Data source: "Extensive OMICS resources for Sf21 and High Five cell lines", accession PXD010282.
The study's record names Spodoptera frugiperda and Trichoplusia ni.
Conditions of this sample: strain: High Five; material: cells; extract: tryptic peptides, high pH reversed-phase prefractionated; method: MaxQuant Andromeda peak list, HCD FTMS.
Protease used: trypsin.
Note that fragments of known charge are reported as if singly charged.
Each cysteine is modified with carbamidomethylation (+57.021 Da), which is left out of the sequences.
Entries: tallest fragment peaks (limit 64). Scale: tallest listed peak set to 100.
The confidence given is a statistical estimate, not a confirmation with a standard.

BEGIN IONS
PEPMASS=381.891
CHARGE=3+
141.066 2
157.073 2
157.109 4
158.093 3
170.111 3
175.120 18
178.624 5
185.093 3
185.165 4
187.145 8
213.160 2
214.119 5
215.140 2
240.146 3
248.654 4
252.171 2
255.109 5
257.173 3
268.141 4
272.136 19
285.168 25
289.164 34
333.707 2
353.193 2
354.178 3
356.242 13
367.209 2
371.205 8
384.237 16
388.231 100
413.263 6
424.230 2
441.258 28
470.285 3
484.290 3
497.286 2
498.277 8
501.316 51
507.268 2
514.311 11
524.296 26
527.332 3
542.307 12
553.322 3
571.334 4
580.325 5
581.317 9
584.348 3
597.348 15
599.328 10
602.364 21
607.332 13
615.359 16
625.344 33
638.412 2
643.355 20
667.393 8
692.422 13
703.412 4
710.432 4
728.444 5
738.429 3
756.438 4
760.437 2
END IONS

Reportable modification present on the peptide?
No, nothing to report.

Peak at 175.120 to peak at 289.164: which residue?
With a residue mass of 114.043, asparagine (N) matches the gap of 114.044.

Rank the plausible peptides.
{"RQVGTTLVNR": "firm"}

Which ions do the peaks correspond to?
175.120	y1
289.164	y2
388.231	y3
501.316	y4
602.364	y5
703.412	y6
760.437	y7
285.168	b2
384.237	b3
441.258	b4
542.307	b5
643.355	b6
756.438	b7
157.109	y1-H2O
158.093	y1-NH3
272.136	y2-NH3
371.205	y3-NH3
484.290	y4-NH3
584.348	y5-H2O
268.141	b2-NH3
367.209	b3-NH3
424.230	b4-NH3
524.296	b5-H2O
625.344	b6-H2O
738.429	b7-H2O
257.173	a2
356.242	a3
413.263	a4
514.311	a5
615.359	a6
728.444	a7
185.165	int LV-CO
187.145	int TL-CO
213.160	int LV
214.119	int VN
215.140	int TL

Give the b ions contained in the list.
b2, b3, b4, b5, b6 and b7.